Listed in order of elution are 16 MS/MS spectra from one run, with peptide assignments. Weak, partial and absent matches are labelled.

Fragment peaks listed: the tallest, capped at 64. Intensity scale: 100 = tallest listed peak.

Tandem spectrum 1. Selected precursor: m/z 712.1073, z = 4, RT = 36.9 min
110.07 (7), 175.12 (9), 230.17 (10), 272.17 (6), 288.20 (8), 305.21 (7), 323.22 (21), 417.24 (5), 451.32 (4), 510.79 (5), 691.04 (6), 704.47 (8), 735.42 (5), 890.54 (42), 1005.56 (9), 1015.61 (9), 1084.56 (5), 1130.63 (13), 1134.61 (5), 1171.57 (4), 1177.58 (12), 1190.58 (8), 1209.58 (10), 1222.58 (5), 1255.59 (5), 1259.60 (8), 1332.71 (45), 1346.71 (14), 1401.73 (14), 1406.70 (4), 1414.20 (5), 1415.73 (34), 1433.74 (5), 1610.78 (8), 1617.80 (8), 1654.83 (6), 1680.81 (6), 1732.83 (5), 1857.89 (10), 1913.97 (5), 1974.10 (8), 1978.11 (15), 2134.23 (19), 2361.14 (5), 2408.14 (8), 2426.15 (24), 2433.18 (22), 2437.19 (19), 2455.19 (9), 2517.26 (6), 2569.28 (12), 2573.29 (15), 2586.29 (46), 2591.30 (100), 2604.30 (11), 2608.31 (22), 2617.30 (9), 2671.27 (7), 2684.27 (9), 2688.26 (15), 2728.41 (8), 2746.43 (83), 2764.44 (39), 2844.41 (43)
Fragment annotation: y1 175.12, y2 272.17, y3 704.47, y5 890.54, y6 1005.56, y7 1134.61, y9 1332.71, b3 1015.61, b4 1130.63, b6 1346.71, y10-H3PO4 1401.73, y12-H3PO4 1617.80, y13-H3PO4 1732.83, b7-H3PO4 1415.73, b11-H3PO4 1857.89, whole tag 305.21
Peptide: [TMTpro]-YK[TMTpro]DDTDS[Phospho]PTEDGEK[TMTpro]PR 95%
Modified residues: a TMTpro tag on the N-terminus, a TMTpro tag on K2, phosphorylation on S7 and a TMTpro tag on K14
Monoisotopic mass: 2844.4000 Da
Explained intensity: 25%
Backbone bonds with an ion: 10 of 15
Observed mass: 2844.400 Da

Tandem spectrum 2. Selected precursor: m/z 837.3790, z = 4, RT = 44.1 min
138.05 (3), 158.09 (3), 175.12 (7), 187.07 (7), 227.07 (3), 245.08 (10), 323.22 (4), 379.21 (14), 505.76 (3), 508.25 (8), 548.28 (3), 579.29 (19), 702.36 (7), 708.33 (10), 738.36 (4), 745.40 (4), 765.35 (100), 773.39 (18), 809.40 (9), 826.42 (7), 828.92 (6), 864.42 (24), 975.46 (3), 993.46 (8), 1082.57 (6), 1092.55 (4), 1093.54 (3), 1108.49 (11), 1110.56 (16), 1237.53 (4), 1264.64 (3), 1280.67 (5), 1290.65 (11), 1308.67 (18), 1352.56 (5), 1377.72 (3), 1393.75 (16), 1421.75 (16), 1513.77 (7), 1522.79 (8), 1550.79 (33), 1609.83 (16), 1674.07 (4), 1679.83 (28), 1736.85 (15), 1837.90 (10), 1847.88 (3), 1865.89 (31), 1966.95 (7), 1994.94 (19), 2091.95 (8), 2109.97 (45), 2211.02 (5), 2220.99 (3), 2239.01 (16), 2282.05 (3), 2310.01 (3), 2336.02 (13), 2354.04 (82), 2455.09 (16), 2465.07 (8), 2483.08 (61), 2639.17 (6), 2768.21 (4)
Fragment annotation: y1 175.12, y3 379.21, y4 508.25, y5 579.29, y6 708.33, y7 765.35, y8 864.42, y9 993.46, y10 1108.49, y11 1237.53, y12 1352.56, b11 1110.56, b13 1308.67, b14 1421.75, b15 1550.79, b16 1679.83, b17 1736.85, b18 1865.89, b19 1994.94, b20 2109.97, b21 2239.01, b22 2354.04, b23 2483.08, b25 2639.17, b26 2768.21, y1-NH3 158.09, y9-H2O 975.46, b11-H2O 1092.55, b11-NH3 1093.54, b13-H2O 1290.65, b18-H2O 1847.88, b20-H2O 2091.95, b21-H2O 2220.99, b22-H2O 2336.02, b23-H2O 2465.07, a11 1082.57, a13 1280.67, a14 1393.75, a15 1522.79, a18 1837.90, a19 1966.95, a21 2211.02, a23 2455.09, int(GE) 187.07, int(ED-H2O) 227.07, int(ED) 245.08
Peptide: RRPGASPTGETPTIEEGEEDEDEVGEAEGFR 99%
Modified residues: none
Monoisotopic mass: 3345.4869 Da
Explained intensity: 87%
Backbone bonds with an ion: 18 of 30
Observed mass: 3345.487 Da

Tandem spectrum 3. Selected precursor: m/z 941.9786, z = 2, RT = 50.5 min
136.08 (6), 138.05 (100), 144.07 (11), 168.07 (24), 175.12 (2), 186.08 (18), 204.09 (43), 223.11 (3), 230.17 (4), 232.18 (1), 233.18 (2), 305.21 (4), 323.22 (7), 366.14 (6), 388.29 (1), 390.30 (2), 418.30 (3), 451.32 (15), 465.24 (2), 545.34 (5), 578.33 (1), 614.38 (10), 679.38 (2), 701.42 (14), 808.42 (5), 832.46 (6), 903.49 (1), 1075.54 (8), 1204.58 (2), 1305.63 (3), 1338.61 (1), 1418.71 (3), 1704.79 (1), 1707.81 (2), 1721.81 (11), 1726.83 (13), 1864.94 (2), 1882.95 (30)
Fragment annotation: y1 175.12, y5 545.34, y11 1075.54, y12 1204.58, y13 1305.63, y14 1418.71, b1 465.24, b2 578.33, b3 679.38, b4 808.42, b10 1338.61, precursor 1882.95, whole tag 305.21
Peptide: [TMTpro]-C[Carbamidomethyl]LTEPSSGSDVASIR 90%
Modified residues: a TMTpro tag on the N-terminus and carbamidomethylation on C1
Monoisotopic mass: 1881.9427 Da
Explained intensity: 18%
Backbone bonds with an ion: 6 of 14
Observed mass: 1881.943 Da
Cleavage: one end was not made by the enzyme

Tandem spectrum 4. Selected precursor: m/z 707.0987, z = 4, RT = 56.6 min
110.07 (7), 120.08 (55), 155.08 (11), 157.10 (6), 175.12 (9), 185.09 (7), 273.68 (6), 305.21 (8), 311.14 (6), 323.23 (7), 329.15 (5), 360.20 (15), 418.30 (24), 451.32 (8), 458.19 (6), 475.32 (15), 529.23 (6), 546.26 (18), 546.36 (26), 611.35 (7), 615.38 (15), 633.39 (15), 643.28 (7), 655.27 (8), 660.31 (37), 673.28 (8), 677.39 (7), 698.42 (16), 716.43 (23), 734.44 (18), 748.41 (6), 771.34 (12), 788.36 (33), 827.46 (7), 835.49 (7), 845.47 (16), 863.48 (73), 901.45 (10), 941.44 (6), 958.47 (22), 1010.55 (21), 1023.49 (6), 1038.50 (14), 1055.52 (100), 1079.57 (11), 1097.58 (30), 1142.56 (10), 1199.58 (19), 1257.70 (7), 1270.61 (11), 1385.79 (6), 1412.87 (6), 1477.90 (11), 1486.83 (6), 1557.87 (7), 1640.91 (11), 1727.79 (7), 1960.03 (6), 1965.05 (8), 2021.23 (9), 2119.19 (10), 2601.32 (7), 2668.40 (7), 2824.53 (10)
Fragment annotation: y1 175.12, y3 360.20, y5 546.26, y6 660.31, y7 788.36, y8 901.45, y9 958.47, y10 1055.52, y11 1142.56, y12 1199.58, y13 1270.61, y18 1727.79, b1 418.30, b2 546.36, b3 633.39, b4 734.44, b5 863.48, b6 1010.55, b7 1097.58, y6-NH3 643.28, y7-NH3 771.34, y9-NH3 941.44, y10-NH3 1038.50, b3-H2O 615.38, b4-H2O 716.43, b5-H2O 845.47, b7-H2O 1079.57, a5 835.49, int(PG) 155.08, int(SP-CO) 157.10, int(SP) 185.09, int(SPSG) 329.15, int(PSGSE) 458.19, int(PSGSEA) 529.23, immonium F 120.08, whole tag 305.21
Peptide: [TMTpro]-LQSTEFSPSGSEAGSPGLQNGEGQR selected as M+1 99%
Modified residues: a TMTpro tag on the N-terminus
Monoisotopic mass: 2823.3596 Da
Explained intensity: 76%
Backbone bonds with an ion: 18 of 24
Observed mass: 2824.366 Da (M+1 peak)

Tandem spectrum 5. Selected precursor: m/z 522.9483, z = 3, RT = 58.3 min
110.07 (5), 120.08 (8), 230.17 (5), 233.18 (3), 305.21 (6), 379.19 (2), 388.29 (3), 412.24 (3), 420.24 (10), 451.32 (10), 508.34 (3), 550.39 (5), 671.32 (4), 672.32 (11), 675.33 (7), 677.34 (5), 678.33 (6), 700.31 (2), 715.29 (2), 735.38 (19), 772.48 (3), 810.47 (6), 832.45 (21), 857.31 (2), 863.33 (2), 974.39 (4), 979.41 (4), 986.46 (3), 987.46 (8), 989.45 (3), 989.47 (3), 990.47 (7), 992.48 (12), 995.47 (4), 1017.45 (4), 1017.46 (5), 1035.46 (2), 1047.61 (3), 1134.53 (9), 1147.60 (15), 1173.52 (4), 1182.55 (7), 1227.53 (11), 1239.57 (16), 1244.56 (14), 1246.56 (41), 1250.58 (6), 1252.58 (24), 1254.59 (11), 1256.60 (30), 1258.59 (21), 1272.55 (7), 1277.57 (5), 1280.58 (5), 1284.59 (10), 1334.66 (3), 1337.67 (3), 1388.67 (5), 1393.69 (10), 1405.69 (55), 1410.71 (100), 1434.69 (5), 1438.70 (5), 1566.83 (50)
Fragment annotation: y1 451.32, y2 550.39, y4 832.45, y7 1147.60, b1 420.24, b4 735.38, b6 1017.45, a6 989.45, precursor 1566.83, whole tag 305.21
Peptide: [TMTpro]-DSLDMEVK[TMTpro] and a sodium ion in place of a proton (+21.982 Da), position not fixed by the fragments 35%; none of these 65%
Observed mass: 1565.823 Da

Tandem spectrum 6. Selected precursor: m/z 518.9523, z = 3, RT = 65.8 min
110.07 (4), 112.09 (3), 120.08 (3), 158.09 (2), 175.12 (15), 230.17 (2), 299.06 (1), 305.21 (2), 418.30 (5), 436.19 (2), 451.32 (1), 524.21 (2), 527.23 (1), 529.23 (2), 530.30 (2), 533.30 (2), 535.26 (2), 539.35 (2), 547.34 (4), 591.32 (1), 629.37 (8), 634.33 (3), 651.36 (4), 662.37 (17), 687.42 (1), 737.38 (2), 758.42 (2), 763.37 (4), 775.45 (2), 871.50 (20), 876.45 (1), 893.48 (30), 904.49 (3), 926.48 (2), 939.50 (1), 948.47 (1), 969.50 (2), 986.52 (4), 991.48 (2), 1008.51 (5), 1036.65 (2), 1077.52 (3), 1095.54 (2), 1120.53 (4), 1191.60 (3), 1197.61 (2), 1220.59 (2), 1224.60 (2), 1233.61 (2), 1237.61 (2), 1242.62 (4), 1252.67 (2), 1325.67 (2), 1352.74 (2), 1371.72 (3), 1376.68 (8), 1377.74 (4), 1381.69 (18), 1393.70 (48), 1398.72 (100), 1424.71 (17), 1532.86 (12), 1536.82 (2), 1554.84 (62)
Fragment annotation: y1 175.12, y4 530.30, y5 629.37, y7 893.48, y8 1008.51, b1 418.30, b2 547.34, b3 662.37, b4 775.45, b5 926.48, b8 1252.67, y1-NH3 158.09, y6-NH3 763.37, y7-NH3 876.45, y8-NH3 991.48, y9-NH3 1120.53, precursor 1554.84, immonium R-NH3 112.09, whole tag 305.21
Peptide: [TMTpro]-LEDLEVVQQR with a sodium ion in place of a proton (+21.982 Da) (unlocalised) 90%
Observed mass: 1553.835 Da

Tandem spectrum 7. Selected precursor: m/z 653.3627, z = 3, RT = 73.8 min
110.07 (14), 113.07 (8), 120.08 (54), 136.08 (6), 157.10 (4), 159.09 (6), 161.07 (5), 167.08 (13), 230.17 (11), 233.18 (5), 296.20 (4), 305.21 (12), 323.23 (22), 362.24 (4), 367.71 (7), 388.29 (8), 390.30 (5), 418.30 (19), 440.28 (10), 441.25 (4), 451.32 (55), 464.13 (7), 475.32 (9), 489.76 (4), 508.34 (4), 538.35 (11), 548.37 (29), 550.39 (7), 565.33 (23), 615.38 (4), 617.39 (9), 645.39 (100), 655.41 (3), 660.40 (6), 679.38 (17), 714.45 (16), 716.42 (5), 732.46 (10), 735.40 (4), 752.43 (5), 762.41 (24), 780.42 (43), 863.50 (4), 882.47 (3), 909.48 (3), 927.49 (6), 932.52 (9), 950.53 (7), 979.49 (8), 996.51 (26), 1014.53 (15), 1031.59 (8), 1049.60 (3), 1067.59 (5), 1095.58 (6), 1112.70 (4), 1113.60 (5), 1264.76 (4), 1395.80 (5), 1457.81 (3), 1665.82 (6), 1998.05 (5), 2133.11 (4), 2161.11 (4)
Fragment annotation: y1 451.32, y2 548.37, y3 617.39, y4 714.45, y7 1031.59, b1 418.30, b2 565.33, b3 679.38, b4 780.42, b5 927.49, b6 1014.53, b7 1113.60, b3-CH4SO 615.38, b4-CH4SO 716.42, b4-H2O 762.41, b5-CH4SO 863.50, b5-H2O 909.48, b6-CH4SO 950.53, b6-H2O 996.51, b7-CH4SO 1049.60, b7-H2O 1095.58, a1 390.30, a4 752.43, int(PS[Dehydrated]) 167.08, immonium F 120.08, whole tag 305.21
Peptide: [TMTpro]-IM[Oxidation]NTFSVMPS[Dehydrated]PK[TMTpro] 70%; [TMTpro]-IM[Oxidation]NTFS[Dehydrated]VMPSPK[TMTpro] 15%; none of these 15%
The fragments leave the site open.
Observed mass: 1957.066 Da

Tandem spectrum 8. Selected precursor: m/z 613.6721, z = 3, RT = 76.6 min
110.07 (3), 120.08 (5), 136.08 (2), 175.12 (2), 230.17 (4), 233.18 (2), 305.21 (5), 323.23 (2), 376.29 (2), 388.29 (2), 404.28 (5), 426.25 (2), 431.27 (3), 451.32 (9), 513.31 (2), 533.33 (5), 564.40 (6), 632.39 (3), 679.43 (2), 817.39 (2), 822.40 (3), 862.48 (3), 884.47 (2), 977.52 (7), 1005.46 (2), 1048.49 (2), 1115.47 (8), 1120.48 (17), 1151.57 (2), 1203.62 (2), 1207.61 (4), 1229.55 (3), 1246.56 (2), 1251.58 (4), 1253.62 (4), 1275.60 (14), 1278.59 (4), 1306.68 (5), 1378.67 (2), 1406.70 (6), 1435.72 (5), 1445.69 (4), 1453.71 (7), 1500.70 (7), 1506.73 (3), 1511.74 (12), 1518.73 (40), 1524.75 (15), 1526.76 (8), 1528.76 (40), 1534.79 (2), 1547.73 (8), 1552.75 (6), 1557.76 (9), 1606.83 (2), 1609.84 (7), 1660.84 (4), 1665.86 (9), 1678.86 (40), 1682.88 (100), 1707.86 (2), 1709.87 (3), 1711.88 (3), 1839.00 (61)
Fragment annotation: y1 451.32, y2 564.40, y3 679.43, y5 977.52, y7 1207.61, y8 1306.68, y9 1435.72, b1 404.28, b2 533.33, b3 632.39, b5 862.48, b8 1275.60, a1 376.29, precursor 1839.00, immonium F 120.08, whole tag 305.21
Peptide: [TMTpro]-VEVTEFEDIK[TMTpro] with a sodium ion in place of a proton (+21.982 Da) (unlocalised) 40%; none of these 60%
Observed mass: 1837.994 Da

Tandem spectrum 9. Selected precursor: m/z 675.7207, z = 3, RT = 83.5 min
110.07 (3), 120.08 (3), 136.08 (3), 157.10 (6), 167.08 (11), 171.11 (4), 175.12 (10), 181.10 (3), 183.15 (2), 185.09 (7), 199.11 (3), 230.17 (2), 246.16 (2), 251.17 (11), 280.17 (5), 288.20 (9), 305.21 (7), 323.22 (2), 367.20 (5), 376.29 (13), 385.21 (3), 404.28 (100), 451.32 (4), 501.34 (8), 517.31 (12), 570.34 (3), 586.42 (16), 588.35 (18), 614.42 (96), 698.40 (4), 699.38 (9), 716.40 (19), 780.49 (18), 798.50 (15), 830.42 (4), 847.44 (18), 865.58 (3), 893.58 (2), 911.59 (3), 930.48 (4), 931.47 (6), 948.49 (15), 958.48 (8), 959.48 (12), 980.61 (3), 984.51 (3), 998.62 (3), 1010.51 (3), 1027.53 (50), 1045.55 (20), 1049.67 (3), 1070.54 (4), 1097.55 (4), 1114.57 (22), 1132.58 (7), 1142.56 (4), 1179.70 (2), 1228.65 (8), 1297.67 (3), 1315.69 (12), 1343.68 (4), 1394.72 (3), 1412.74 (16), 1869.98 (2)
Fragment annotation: y1 175.12, y2 246.16, y5 517.31, y6 588.35, y7 716.40, y8 847.44, y9 930.48, y10 1027.53, y11 1114.57, b1 404.28, b2 501.34, b3 614.42, b5 798.50, b6 911.59, b7 998.62, y6-H2O 570.34, y7-H2O 698.40, y7-NH3 699.38, y8-NH3 830.42, y10-NH3 1010.51, b5-H2O 780.49, b6-H2O 893.58, b7-H2O 980.61, a1 376.29, a3 586.42, int(PS-CO) 157.10, int(PS-H2O) 167.08, int(PT[Dehydrated]) 181.10, int(PS) 185.09, int(PSLS) 385.21, whole tag 305.21
Peptide: [TMTpro]-VPLPSLSPT[Dehydrated]MQAGTIAR 70%; [TMTpro]-VPLPSLS[Dehydrated]PTMQAGTIAR 5%; none of these 25%
The fragments leave the site open.
Observed mass: 2024.140 Da

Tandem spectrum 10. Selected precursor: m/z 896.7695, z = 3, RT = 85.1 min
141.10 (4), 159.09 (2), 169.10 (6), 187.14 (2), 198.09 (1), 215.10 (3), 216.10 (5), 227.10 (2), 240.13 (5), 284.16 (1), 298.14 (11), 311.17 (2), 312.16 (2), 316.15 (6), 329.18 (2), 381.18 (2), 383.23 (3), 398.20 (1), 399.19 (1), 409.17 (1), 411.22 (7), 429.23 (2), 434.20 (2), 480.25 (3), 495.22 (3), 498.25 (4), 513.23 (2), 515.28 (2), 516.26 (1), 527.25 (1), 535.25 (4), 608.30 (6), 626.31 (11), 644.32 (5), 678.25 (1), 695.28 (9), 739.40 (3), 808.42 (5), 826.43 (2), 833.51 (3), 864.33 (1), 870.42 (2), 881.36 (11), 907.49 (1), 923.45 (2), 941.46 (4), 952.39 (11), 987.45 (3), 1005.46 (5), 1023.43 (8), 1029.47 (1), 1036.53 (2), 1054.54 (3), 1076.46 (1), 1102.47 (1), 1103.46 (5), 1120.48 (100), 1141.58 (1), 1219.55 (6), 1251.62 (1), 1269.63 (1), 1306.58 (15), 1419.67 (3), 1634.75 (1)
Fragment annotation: y4 434.20, y5 535.25, y6 695.28, y7 881.36, y8 952.39, y9 1023.43, y10 1120.48, y11 1219.55, y12 1306.58, y13 1419.67, y15 1634.75, b2 215.10, b3 316.15, b4 429.23, b5 516.26, b6 644.32, b8 870.42, b9 941.46, b10 1054.54, b11 1141.58, b12 1269.63, y6-NH3 678.25, y7-NH3 864.33, y10-H2O 1102.47, y10-NH3 1103.46, b3-H2O 298.14, b4-H2O 411.22, b5-H2O 498.25, b6-H2O 626.31, b9-H2O 923.45, b10-H2O 1036.53, b12-H2O 1251.62, int(PA-CO) 141.10, int(PA) 169.10, int(SQ-H2O) 198.09, int(SQ) 216.10, int(PE) 227.10, int(PAA) 240.13, int(SVP) 284.16, int(LSQ-H2O) 311.17, int(LSQ) 329.18, immonium W 159.09
Peptide: VDTLSQPEALSQISVPAAWC[Carbamidomethyl]TSGRD 99%
Modified residues: carbamidomethylation on C20
Monoisotopic mass: 2687.2861 Da
Explained intensity: 84%
Backbone bonds with an ion: 19 of 24
Observed mass: 2687.287 Da

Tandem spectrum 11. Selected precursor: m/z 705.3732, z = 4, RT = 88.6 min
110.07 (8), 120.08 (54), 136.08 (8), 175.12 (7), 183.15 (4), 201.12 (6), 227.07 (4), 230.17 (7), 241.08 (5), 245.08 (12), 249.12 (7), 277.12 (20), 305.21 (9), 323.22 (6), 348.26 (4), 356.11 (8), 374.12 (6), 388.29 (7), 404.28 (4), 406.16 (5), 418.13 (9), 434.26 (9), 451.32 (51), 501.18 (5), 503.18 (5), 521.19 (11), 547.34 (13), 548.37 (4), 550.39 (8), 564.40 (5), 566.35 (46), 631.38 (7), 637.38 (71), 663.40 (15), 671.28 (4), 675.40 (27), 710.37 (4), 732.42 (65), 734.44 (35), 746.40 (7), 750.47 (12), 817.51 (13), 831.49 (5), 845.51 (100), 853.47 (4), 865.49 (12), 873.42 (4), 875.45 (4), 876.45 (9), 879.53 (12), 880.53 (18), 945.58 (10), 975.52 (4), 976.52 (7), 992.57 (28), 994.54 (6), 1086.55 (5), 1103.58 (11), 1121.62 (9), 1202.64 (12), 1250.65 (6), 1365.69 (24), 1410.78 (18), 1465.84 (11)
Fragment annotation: y1 175.12, y5 631.38, y6 746.40, y7 875.45, b1 404.28, b4 663.40, b5 734.44, b6 831.49, whole tag 305.21, y7 iso1 876.45
Peptide: [TMTpro]-VTTGAPIPC[Carbamidomethyl]GADAVVQ[Deamidated]VEDTELIR selected as M+2 80%; none of these 20%
Observed mass: 2817.464 Da (M+2 peak)

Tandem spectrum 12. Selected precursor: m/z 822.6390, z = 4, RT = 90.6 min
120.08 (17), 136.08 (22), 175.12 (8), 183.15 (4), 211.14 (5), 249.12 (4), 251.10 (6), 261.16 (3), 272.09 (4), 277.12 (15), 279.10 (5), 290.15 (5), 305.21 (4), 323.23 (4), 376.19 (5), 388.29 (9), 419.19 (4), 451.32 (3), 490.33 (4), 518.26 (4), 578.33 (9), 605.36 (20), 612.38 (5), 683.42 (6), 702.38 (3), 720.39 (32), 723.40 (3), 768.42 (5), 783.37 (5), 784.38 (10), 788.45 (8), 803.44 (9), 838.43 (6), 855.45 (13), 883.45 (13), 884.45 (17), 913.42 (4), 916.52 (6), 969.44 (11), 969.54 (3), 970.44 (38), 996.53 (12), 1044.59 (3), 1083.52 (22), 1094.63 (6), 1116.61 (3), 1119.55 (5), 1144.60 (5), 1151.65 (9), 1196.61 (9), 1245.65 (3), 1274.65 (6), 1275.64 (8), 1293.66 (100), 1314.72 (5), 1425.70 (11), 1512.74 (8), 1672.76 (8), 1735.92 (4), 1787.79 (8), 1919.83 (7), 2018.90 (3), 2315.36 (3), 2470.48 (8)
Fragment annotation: y1 175.12, y2 290.15, y3 419.19, y4 518.26, y6 783.37, y8 969.44, b3 605.36, b4 720.39, b5 883.45, b6 996.53, y11-H2O 1274.65, y11-NH3 1275.64, b4-H2O 702.38, a5 855.45, int(FEV) 376.19, int(GK[TMTpro]DY) 768.42, immonium F 120.08, immonium Y 136.08, whole tag 305.21
Peptide: DGK[TMTpro]DYIFEVMDC[Carbamidomethyl]SMPLIGEHQVEDR 90%
Modified residues: a TMTpro tag on K3 and carbamidomethylation on C12
Monoisotopic mass: 3286.5269 Da
Explained intensity: 32%
Backbone bonds with an ion: 10 of 24
Observed mass: 3286.527 Da

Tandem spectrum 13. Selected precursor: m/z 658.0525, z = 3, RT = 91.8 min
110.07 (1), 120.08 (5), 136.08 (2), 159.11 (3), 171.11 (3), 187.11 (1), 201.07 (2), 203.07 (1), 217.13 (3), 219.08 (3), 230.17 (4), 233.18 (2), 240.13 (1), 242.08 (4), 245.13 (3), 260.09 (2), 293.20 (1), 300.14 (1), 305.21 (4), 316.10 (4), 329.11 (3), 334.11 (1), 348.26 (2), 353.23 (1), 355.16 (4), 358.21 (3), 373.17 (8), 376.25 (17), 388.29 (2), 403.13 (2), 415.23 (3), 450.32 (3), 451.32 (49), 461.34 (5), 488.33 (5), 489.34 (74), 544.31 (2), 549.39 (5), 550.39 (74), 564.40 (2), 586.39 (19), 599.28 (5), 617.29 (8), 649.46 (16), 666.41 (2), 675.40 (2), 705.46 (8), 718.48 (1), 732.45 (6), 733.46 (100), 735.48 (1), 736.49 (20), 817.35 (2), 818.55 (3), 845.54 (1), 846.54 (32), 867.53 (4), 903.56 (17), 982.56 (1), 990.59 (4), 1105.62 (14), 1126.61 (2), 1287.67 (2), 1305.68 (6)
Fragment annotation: y1 451.32, y2 550.39, y3 649.46, y4 736.49, y5 867.53, y6 982.56, y8 1126.61, b1 376.25, b2 489.34, b3 586.39, b4 733.46, b5 846.54, b6 903.56, b7 990.59, b8 1105.62, y4-H2O 718.48, b10-H2O 1305.68, a1 348.26, a2 461.34, a4 705.46, a5 818.55, int(SV-CO) 159.11, int(LG) 171.11, int(SV) 187.11, int(MS-H2O) 201.07, int(SD) 203.07, int(PF-CO) 217.13, int(MS) 219.08, int(GSD-H2O) 242.08, int(PF) 245.13, int(GSD) 260.09, int(SDM-H2O) 316.10, int(SDM) 334.11, int(IPF) 358.21, int(LGSD) 373.17, int(PFLG) 415.23, int(PFLGSD) 617.29, immonium F 120.08, whole tag 305.21
Peptide: [TMTpro]-AIPFLGSDMSVVK[TMTpro] 99%
Modified residues: a TMTpro tag on the N-terminus and a TMTpro tag on K13
Monoisotopic mass: 1971.1360 Da
Explained intensity: 89%
Backbone bonds with an ion: 12 of 12
Observed mass: 1971.136 Da
Cleavage: one end was not made by the enzyme

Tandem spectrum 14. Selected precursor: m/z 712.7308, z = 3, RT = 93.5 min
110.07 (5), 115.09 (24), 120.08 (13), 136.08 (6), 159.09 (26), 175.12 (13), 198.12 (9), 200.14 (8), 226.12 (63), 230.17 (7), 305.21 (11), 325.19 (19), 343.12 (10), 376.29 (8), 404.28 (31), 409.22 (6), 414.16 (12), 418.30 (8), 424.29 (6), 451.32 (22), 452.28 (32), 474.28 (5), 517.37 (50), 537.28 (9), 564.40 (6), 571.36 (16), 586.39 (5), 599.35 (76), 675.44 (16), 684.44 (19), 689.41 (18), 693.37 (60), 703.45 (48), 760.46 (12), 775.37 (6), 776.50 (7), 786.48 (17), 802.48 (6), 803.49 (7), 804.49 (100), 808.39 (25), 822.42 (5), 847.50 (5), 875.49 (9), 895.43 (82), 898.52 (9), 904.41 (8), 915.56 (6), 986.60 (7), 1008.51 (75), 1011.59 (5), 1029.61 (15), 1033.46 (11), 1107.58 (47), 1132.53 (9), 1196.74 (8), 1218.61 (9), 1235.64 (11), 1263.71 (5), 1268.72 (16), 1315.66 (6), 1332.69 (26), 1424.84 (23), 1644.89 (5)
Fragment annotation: y1 175.12, y3 409.22, y4 537.28, y6 693.37, y7 808.39, y8 895.43, y9 1008.51, y10 1107.58, y11 1235.64, y12 1332.69, b1 404.28, b2 517.37, b3 703.45, b4 804.49, b6 1029.61, y11-NH3 1218.61, y12-NH3 1315.66, b4-H2O 786.48, b6-H2O 1011.59, a1 376.29, a4 776.50, int(PQ-CO) 198.12, int(PQ) 226.12, int(PQV) 325.19, immonium F 120.08, immonium W 159.09, whole tag 305.21
Peptide: [TMTpro]-VLWTPQVLSN[Deamidated]GVQFSR 99%
Modified residues: a TMTpro tag on the N-terminus and deamidation on N10
Monoisotopic mass: 2135.1700 Da
Explained intensity: 63%
Backbone bonds with an ion: 13 of 15
Observed mass: 2135.171 Da

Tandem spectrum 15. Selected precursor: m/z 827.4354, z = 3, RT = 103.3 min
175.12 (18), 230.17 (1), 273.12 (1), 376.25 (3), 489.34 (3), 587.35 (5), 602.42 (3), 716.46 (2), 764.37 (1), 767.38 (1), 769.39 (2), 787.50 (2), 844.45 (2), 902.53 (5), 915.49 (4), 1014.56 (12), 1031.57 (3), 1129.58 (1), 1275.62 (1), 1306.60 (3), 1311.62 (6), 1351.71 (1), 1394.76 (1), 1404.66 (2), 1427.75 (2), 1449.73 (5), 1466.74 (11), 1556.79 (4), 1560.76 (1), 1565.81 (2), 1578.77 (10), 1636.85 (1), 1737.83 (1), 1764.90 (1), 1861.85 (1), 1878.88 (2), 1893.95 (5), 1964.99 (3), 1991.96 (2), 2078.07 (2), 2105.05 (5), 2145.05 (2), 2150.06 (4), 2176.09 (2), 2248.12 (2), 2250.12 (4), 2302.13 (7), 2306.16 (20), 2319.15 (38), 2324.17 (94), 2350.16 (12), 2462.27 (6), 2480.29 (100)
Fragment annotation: y1 175.12, y5 587.35, y8 844.45, y9 915.49, y10 1014.56, y11 1129.58, y14 1427.75, y15 1578.77, y18 1878.88, y19 1991.96, y20 2105.05, b1 376.25, b2 489.34, b3 602.42, b4 716.46, b5 787.50, b6 902.53, b10 1351.71, b11 1466.74, b12 1565.81, b13 1636.85, b15 1764.90, b16 1893.95, b17 1964.99, b18 2078.07, y2-NH3 273.12, y15-H2O 1560.76, y18-NH3 1861.85, precursor 2480.29
Peptide: [TMTpro]-ALINADELANDVAGAEALLDR with a sodium ion in place of a proton (+21.982 Da); the site is not settled 90%
Observed mass: 2479.284 Da

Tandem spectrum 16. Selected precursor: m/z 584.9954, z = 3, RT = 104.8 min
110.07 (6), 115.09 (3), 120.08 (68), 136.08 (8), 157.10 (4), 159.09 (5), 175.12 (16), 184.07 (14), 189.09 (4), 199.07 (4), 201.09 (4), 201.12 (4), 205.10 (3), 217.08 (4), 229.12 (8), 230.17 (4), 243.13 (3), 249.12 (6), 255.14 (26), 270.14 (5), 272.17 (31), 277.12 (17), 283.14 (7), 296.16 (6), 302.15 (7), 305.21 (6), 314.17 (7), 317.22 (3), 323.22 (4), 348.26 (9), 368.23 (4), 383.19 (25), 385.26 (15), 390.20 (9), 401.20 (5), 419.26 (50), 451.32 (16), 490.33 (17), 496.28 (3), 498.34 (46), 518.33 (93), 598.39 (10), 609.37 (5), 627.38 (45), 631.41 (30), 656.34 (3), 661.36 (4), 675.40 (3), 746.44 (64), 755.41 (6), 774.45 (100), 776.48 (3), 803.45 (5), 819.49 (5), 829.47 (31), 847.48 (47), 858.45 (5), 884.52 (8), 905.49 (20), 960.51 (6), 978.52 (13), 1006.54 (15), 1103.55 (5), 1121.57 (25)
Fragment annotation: y1 175.12, y2 272.17, y3 385.26, y4 498.34, y5 627.38, y6 774.45, y7 905.49, y8 1006.54, y9 1121.57, b1 419.26, b2 518.33, b3 631.41, b4 746.44, b5 847.48, b6 978.52, y2-NH3 255.14, y3-NH3 368.23, y5-H2O 609.37, y9-H2O 1103.55, b5-H2O 829.47, b6-H2O 960.51, a2 490.33, a5 819.49, int(DT-CO) 189.09, int(DT-H2O) 199.07, int(LD-CO) 201.12, int(DT) 217.08, int(LD) 229.12, int(EL) 243.13, int(FE-CO) 249.12, int(FE) 277.12, int(FEL) 390.20, immonium F 120.08, whole tag 305.21
Peptide: [TMTpro]-NVLDTMFELLPR selected as M+1 99%
Modified residues: a TMTpro tag on the N-terminus
Monoisotopic mass: 1750.9612 Da
Explained intensity: 81%
Backbone bonds with an ion: 11 of 11
Observed mass: 1751.964 Da (M+1 peak)

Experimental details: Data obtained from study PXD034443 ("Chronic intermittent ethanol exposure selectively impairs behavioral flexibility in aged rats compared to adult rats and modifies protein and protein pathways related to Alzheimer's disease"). The origin of the sample is Rattus norvegicus. Sample conditions: material: hippocampus; time: young adult (8 weeks old at start); tmt mix: ethanol gavage and water gavage rats; fraction: 17. Digestion of the proteins employed trypsin. Measured on Q Exactive HF.